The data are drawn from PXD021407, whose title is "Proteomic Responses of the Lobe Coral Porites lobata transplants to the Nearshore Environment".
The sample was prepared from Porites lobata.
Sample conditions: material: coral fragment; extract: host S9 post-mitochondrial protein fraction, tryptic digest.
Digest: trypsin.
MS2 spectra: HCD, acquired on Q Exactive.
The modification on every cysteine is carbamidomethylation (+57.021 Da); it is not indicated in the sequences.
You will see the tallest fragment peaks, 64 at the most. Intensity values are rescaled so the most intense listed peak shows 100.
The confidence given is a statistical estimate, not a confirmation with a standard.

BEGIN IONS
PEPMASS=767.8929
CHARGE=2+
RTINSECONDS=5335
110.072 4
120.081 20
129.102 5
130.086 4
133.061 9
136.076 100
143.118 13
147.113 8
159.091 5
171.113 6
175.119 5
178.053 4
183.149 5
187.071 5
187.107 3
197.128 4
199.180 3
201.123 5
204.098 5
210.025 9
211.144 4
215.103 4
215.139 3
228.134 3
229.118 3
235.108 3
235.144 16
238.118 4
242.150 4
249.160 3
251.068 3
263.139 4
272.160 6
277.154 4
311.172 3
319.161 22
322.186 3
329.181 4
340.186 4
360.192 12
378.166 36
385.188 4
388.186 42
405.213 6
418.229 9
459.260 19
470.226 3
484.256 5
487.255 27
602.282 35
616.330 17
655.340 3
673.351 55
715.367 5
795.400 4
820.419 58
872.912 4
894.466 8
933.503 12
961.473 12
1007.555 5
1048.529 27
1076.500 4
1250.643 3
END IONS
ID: [Gln->pyro-Glu]-QLYVDIFGPTVGDK, probability 99%
Modified residues: cyclisation to pyroglutamate on the N-terminus | Chemical formula: C72H107N15O22 | Monoisotopic mass: 1533.7715 Da | Precursor error: -0.2 ppm | Protein match: Urease (PLOB_00039705, A0ABN8MXF7) | Residues: 273-286 | Protein's organism: Porites lobata
Fragment ions:
imm Y	136.076
y8	820.419
y7	673.351
b3	388.186
internal YVD	378.166
b5	602.282
y10	1048.529
b4	487.255
y3	319.161
imm F	120.081
a4	459.260
y6	616.330
internal YV-CO	235.144
y9	933.503
a3	360.192
y4	418.229
y1	147.113
b6	715.367
y1-H2O	129.102
internal TV	201.123
y1-NH3	130.086
a2	197.128
internal VD	215.103
internal YV	263.139
internal LY	277.154
internal DI	229.118
y7-H2O	655.340
internal LY-CO	249.160
b4-NH3	470.226
internal VD-CO	187.107